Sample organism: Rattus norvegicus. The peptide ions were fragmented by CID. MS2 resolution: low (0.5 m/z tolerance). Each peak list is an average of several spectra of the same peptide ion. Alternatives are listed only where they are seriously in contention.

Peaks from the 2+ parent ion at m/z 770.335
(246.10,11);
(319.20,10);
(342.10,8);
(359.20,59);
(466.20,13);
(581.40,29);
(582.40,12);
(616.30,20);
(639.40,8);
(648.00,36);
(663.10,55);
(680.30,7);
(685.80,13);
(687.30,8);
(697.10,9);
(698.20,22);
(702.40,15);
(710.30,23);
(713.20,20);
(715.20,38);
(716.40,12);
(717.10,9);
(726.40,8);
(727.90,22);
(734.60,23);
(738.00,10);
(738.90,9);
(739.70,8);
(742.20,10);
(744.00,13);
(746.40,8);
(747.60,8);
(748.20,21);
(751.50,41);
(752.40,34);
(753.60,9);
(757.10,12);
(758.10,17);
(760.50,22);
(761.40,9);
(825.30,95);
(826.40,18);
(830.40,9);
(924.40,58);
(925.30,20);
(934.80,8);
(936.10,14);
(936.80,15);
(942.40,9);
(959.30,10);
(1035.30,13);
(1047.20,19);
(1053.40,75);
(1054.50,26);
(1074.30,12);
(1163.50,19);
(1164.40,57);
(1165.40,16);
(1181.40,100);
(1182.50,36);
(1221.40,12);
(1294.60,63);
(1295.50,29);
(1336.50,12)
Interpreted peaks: 1181.40 -> y10; 825.30 -> y7; 1053.40 -> y9; 1294.60 -> y11; 359.20 -> b3; 924.40 -> y8; 715.20 -> b6; 1182.50 -> y10 isotope; 648.00 -> y11++; 581.40 -> y5; 1295.50 -> y11 isotope; 1054.50 -> y9 isotope; 710.30 -> y6; 616.30 -> b5; 925.30 -> y8 isotope; 1163.50 -> y10-H2O; 826.40 -> y7 isotope; 466.20 -> y4; 582.40 -> y5 isotope; 1221.40 -> b10; 1336.50 -> b11; 1074.30 -> b9; 246.10 -> b2; 959.30 -> b8; 319.20 -> y3; 830.40 -> b7; 942.40 -> b8-NH3; 342.10 -> b3-NH3
Potential peptides:
* NMIQEVDEDFDGK - confident, 99%
Bond coverage: 10 of 12 | Stretches of unproven order: N1-M2, G12-K13